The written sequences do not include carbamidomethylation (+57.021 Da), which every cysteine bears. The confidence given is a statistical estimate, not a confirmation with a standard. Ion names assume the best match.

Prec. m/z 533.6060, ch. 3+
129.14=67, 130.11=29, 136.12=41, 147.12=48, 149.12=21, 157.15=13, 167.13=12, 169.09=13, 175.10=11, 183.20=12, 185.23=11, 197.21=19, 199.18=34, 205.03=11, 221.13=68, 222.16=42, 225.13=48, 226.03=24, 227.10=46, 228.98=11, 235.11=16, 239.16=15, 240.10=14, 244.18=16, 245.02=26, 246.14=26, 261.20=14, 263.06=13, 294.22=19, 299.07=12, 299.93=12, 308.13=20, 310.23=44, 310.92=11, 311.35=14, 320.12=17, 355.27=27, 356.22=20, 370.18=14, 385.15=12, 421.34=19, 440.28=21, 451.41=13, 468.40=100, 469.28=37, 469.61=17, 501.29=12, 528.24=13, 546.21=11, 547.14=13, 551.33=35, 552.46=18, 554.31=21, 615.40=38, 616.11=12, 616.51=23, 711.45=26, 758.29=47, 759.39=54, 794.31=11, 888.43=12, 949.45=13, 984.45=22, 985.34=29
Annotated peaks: 468.40 = b4, 129.14 = y1-H2O, 225.13 = b2-NH3, 147.12 = y1, 758.29 = y6, 310.23 = y2, 136.12 = imm. Y, 615.40 = b5, 469.28 = b4 isotope, 355.27 = b3, 984.45 = y8, 554.31 = y4, 421.34 = b7^2
Sequence: KLLLM(+15.99)PEGFDEYK
Probability correct: 0.99
Modified residues: oxidation on M5
Formula: C74H115N15O22S
Error: -6.3 ppm
Explained intensity: 36%
Backbone bonds with an ion: 7 of 12
Source protein: GST N-terminal domain-containing protein (AB1Y20_001968, A0AB34J7R3)
Position in protein: 76-88
Organism: Prymnesium parvum
Measured neutral mass: 1597.796 Da
Residues whose order the peaks leave open: K1-L3, P6-E7, G8-F9, D10-E11

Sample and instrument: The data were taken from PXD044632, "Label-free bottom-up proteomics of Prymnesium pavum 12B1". The biological source of the sample is Prymnesium parvum. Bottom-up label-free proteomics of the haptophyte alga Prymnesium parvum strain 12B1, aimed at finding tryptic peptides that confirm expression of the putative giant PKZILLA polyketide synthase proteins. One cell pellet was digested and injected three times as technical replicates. Sample details: strain: 12B1; material: lyophilized cell pellet; extract: tryptic peptides (urea/SDS lysate). Enzyme: trypsin. The instrument was Orbitrap Fusion, and the fragmentation method was HCD. The fragment scans are low resolution (about ±0.5 m/z).